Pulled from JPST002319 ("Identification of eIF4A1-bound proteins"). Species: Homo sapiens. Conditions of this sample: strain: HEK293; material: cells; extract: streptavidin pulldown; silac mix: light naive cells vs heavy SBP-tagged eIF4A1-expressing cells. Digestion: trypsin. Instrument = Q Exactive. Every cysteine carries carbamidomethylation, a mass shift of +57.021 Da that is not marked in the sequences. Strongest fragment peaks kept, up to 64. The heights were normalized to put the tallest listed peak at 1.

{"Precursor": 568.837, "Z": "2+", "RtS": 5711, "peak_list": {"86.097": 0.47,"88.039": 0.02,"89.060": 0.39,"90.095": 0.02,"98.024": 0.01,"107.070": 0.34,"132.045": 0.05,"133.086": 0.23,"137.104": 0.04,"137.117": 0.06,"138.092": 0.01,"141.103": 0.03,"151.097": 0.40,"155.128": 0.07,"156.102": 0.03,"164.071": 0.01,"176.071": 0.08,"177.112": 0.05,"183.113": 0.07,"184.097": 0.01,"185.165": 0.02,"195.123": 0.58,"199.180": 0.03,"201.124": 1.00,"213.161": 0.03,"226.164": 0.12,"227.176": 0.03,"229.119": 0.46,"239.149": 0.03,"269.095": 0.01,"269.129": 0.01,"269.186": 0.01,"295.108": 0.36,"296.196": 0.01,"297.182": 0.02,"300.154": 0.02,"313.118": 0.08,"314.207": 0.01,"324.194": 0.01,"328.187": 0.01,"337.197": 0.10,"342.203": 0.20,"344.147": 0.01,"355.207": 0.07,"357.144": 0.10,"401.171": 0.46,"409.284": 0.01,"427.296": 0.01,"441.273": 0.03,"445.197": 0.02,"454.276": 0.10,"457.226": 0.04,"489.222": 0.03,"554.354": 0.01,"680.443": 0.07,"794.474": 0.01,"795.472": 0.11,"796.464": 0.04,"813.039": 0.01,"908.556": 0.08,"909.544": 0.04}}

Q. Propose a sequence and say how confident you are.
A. DLLDLLVEAK[+8.0142] [99%]

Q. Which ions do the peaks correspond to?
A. 155.13 [y1], 226.16 [y2], 355.21 [y3], 454.28 [y4], 680.44 [y6], 795.47 [y7], 908.56 [y8], 229.12 [b2], 342.20 [b3], 457.23 [b4], 137.12 [y1-H2O], 337.20 [y3-H2O], 324.19 [b3-H2O], 88.04 [a1], 201.12 [a2], 314.21 [a3], 185.17 [internal LV-CO], 199.18 [internal LL-CO], 213.16 [internal LV], 227.18 [internal LL], 300.15 [internal VEA], 441.27 [internal DLLV], 86.10 [immonium L/I]

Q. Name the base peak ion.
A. m/z: 201.124 | Ion: a2 | Description: the first 2 residues (DL), charge 1+, minus CO

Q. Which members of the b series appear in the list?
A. b2, b3 and b4.

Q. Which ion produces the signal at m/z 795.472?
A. The peak at m/z 795.472 belongs to y7, i.e. the last 7 residues (DLLVEAK), charge 1+.